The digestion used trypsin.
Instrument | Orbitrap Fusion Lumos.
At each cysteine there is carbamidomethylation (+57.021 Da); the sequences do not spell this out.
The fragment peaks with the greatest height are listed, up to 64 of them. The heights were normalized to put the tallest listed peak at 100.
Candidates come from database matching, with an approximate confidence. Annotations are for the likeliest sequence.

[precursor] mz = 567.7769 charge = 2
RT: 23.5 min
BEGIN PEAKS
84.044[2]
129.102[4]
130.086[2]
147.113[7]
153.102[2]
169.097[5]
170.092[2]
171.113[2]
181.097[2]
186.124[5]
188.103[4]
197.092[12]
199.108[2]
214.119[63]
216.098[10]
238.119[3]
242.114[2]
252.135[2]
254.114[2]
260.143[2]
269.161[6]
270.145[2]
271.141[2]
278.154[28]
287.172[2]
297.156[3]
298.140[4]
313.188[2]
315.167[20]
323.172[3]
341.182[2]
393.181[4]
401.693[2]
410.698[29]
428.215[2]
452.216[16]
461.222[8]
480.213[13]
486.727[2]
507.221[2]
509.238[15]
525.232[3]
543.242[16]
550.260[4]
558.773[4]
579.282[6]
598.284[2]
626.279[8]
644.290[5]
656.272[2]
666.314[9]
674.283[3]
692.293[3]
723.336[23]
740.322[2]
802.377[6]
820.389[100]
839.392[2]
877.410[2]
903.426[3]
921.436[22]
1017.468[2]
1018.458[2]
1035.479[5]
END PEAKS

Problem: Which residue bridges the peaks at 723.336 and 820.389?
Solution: Measured gap 97.053 versus residue mass 97.053: a match to proline (P).

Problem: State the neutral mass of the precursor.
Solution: 1133.539 Da, the result of (m/z minus 1.00728) times 2.

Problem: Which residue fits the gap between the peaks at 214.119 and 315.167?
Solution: The interval measures 101.048 and matches threonine (T), residue mass 101.048.

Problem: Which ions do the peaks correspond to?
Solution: 147.113 -> y(1)+; 278.154 -> y(2)+; 393.181 -> y(3)+; 480.213 -> y(4)+; 579.282 -> y(5)+; 666.314 -> y(6)+; 723.336 -> y(7)+; 820.389 -> y(8)+; 410.698 -> y(8)++; 921.436 -> y(9)+; 461.222 -> y(9)++; 1035.479 -> y(10)+; 214.119 -> b(2)+; 315.167 -> b(3)+; 129.102 -> y(1)-H2O+; 130.086 -> y(1)-NH3+; 260.143 -> y(2)-H2O+; 802.377 -> y(8)-H2O+; 401.693 -> y(8)-H2O++; 903.426 -> y(9)-H2O+; 1017.468 -> y(10)-H2O+; 1018.458 -> y(10)-NH3+; 509.238 -> y(10)-H2O++; 197.092 -> b(2)-NH3+; 297.156 -> b(3)-H2O+; 298.140 -> b(3)-NH3+; 452.216 -> b(5)-NH3+; 839.392 -> b(9)-H2O+; 186.124 -> a(2)+; 287.172 -> a(3)+; 558.773 -> precursor-H2O++; 171.113 -> TP-CO internal; 181.097 -> TP-H2O internal; 188.103 -> NT-CO internal; 199.108 -> TP internal; 216.098 -> NT internal; 242.114 -> PGS internal; 341.182 -> PGSV internal; 428.215 -> PGSVS internal; 543.242 -> PGSVSD internal

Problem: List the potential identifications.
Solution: VNTPGSVSDMK
Estimated confidence: secure, 99%